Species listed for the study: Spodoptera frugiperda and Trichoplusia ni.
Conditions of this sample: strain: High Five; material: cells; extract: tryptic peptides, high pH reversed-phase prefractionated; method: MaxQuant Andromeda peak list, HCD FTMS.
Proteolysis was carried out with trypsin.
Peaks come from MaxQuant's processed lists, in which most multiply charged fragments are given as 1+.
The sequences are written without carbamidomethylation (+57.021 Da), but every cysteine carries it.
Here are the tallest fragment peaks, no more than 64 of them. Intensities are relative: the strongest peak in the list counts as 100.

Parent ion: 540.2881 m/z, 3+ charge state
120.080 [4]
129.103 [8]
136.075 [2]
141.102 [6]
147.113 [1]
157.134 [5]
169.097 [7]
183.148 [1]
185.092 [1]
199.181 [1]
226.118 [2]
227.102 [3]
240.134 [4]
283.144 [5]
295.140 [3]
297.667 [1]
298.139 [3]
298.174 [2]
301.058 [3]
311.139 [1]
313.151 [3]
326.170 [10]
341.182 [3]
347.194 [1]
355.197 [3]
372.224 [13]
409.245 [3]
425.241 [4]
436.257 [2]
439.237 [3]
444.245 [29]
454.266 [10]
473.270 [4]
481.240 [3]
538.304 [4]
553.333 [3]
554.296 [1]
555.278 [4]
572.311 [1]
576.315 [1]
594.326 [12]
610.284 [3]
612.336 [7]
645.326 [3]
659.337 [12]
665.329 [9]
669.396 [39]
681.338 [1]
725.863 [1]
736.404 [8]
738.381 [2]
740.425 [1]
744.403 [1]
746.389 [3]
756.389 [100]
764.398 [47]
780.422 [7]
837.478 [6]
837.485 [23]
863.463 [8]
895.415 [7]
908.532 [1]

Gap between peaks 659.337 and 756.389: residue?
The distance between the peaks is 97.052, which fits the residue mass of proline (P), 97.053.

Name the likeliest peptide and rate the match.
FYKPEVVPSQPAEK [99%]

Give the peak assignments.
147.113 y1 +K | 347.194 y3 +AE | 444.245 y4 +P | 572.311 y5 +Q | 659.337 y6 +S | 756.389 y7 +P | 311.139 b2 +FY | 439.237 b3 +K | 665.329 b5 +PE | 764.398 b6 +V | 863.463 b7 +V | 129.103 y1-18 | 554.296 y5-18 | 555.278 y5-17 | 738.381 y7-18 | 746.389 b6-18 | 283.144 a2 | 736.404 a6 | 141.102 internal-PA-28 | 169.097 internal-PA | 185.092 internal-PS | 226.118 internal-QP | 227.102 internal-PE | 295.140 internal-PSQ-18 | 298.139 internal-PAE | 313.151 internal-PSQ | 326.170 internal-PEV | 355.197 internal-KPE | 425.241 internal-PEVV | 454.266 internal-KPEV | 481.240 internal-PSQPA | 610.284 internal-PSQPAE | 120.080 imm(F) | 136.075 imm(Y)